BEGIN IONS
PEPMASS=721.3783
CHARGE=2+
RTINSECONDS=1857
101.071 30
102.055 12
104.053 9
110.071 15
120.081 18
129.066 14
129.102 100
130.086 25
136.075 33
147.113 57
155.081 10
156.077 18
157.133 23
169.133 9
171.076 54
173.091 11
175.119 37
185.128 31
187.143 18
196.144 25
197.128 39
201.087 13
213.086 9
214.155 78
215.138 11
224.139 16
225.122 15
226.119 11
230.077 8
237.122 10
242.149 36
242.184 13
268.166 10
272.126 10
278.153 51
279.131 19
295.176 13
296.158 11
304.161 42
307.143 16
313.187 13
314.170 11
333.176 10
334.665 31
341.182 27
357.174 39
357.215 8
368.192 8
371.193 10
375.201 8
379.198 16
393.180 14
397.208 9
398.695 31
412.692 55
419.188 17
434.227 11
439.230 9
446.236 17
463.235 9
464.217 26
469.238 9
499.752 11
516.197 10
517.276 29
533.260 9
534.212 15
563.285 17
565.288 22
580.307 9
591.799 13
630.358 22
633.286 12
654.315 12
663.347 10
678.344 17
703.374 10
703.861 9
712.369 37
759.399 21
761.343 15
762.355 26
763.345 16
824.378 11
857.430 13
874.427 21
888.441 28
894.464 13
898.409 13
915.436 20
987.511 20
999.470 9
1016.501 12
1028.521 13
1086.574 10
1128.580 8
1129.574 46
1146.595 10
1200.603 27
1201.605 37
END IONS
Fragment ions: 147.113 [y1 +K], 278.153 [y2 +M], 393.180 [y3 +D], 464.217 [y4 +A], 563.285 [y5 +V], 915.436 [y8 +H[Oxidation]AQ], 1028.521 [y9 +L], 1129.574 [y10 +T], 565.288 [y10^2], 1200.603 [y11 +A], 242.149 [b2 +QI], 313.187 [b3 +A], 129.102 [y1-H2O], 130.086 [y1-NH3], 898.409 [y8-NH3], 591.799 [y11-H2O^2], 224.139 [b2-H2O], 225.122 [b2-NH3], 295.176 [b3-H2O], 296.158 [b3-NH3], 397.208 [b4-NH3], 663.347 [b6-NH3], 1146.595 [b11-H2O], 101.071 [a1], 214.155 [a2], 712.369 [p-H2O^2], 368.192 [internal TLH[Oxidation]], 439.230 [internal ATLH[Oxidation]], 104.053 [immonium M], 110.071 [immonium H], 1201.605 [y11+i]
Peptide: QIATLH[Oxidation]AQVADMK [75%]

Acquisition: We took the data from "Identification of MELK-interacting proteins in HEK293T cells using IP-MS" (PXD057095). The sample analysed here came from Homo sapiens. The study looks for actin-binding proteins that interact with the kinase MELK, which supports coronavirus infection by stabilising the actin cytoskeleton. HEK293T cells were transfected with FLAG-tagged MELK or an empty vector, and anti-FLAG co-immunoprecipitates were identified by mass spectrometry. The sample: strain: HEK293T; material: cell lysate; extract: anti-FLAG immunoprecipitate, 3×FLAG peptide eluate; time: 48 h after transfection. The protease used was trypsin. Spectra from Q Exactive HF, fragmentation method HCD.